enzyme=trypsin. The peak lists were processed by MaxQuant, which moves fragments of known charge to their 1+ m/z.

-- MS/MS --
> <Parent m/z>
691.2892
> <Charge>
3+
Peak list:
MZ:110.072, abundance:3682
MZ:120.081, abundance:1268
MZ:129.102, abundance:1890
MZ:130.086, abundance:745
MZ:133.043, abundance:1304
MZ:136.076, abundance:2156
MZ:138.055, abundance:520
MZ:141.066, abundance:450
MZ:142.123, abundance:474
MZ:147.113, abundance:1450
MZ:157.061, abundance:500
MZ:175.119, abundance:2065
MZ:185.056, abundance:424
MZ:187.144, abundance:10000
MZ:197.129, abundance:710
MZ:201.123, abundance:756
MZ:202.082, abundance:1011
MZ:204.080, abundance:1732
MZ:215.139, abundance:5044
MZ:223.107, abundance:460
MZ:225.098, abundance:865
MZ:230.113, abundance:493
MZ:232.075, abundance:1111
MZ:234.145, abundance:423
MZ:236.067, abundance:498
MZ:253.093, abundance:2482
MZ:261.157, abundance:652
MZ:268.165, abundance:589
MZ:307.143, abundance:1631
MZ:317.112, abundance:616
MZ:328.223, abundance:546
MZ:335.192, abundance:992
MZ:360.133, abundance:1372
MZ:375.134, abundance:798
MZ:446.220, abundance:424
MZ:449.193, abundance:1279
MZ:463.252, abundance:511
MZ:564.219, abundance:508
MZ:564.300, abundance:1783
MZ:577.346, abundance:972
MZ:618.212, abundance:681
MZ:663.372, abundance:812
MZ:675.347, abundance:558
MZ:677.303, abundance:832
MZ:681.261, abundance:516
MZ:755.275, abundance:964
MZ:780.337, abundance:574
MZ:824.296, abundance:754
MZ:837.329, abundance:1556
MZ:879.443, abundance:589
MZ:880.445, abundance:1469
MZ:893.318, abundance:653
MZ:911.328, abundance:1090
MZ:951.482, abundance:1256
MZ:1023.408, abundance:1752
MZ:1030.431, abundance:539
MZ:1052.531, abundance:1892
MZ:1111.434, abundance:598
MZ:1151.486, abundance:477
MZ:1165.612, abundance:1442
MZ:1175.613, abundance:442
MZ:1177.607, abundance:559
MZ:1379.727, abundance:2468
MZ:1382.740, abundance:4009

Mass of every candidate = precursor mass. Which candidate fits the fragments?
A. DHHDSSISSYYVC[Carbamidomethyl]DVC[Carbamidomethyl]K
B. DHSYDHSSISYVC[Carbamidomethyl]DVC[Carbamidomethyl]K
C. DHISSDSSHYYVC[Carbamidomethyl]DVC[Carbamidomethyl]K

B
Totals of matched b and y ions: 5 for A, 7 for B and 5 for C.

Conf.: near certain
Ions assigned: 110.072 -> H immonium | 253.093 -> b2 | 136.076 -> Y immonium | 129.102 -> y1-H2O | 307.143 -> y2 | 147.113 -> y1 | 133.043 -> C(cam) immonium | 911.328 -> b8-H2O | 755.275 -> b6 | 225.098 -> a2 | 375.134 -> int(VC[Carbamidomethyl]D) | 824.296 -> b7-H2O | 130.086 -> y1-NH3 | 618.212 -> b5 | 1111.434 -> b10-H2O | 780.337 -> y6 | 1030.431 -> y8 | 463.252 -> int(ISYV)